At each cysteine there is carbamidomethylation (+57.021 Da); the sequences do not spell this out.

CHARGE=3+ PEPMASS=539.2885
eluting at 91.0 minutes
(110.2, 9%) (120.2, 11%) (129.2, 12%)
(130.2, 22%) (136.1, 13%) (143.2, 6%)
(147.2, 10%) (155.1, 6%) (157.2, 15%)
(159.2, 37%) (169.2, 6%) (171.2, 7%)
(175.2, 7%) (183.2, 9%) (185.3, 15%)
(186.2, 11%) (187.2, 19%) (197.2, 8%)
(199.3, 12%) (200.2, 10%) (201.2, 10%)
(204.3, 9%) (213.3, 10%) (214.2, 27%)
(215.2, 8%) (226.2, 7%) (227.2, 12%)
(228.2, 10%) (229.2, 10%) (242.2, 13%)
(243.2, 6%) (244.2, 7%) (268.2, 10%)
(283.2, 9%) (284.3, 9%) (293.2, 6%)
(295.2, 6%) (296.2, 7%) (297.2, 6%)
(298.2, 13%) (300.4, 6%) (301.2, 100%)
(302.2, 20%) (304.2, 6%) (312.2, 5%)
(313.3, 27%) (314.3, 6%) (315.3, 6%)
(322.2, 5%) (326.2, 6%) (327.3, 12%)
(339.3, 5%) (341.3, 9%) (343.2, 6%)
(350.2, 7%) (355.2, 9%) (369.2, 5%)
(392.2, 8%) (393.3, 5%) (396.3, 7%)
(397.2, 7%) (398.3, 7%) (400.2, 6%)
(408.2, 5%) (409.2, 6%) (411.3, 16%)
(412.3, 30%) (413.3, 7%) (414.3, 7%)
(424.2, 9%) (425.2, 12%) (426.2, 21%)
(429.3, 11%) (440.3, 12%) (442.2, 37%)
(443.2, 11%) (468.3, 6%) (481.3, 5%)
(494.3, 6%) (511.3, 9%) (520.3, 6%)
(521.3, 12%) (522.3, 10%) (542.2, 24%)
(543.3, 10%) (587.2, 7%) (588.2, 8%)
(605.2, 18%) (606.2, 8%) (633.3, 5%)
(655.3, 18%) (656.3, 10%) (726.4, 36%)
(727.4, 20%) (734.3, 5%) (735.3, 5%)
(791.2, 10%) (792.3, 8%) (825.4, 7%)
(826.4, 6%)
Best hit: (+42.01)-GNVEYWVALIQPGK
ID confidence: fairly confident
Elemental formula: C76H114N18O21
Error: +1.9 ppm
Share of listed intensity explained: 45%
Cleavages seen: 12 of 13
Order not fixed by the main ion series: G1-N2
Annotated peaks:
136.1 → imm(Y)
147.2 → y1
159.2 → imm(W)
204.3 → y2
214.2 → b2
283.2 → y3-H2O
301.2 → y3
313.3 → b3
411.3 → y4-H2O
412.3 → y4-NH3
424.2 → b4-H2O
429.3 → y4
442.2 → b4
443.2 → b4 M+1
542.2 → y5
543.3 → y5 M+1
587.2 → b5-H2O
588.2 → b5-NH3 or y10^2
605.2 → b5
606.2 → b5 M+1
655.3 → y6
656.3 → y6 M+1
726.4 → y7
727.4 → y7 M+1
791.2 → b6
825.4 → y8

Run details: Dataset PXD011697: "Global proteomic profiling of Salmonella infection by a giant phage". Sample from Salmonella phage SPN3US. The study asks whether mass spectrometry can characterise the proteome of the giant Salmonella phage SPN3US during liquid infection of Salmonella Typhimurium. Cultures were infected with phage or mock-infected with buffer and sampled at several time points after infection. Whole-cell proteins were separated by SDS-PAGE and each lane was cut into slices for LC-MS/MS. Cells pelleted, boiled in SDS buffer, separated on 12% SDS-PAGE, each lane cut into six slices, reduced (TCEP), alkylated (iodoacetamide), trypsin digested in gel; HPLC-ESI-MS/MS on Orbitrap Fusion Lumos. Sample details: material: cells; medium: M9CA medium with glucose. Digestion was done with trypsin. Data were collected on Orbitrap Fusion Lumos. Low-resolution MS/MS; allow 0.5 m/z on fragment masses.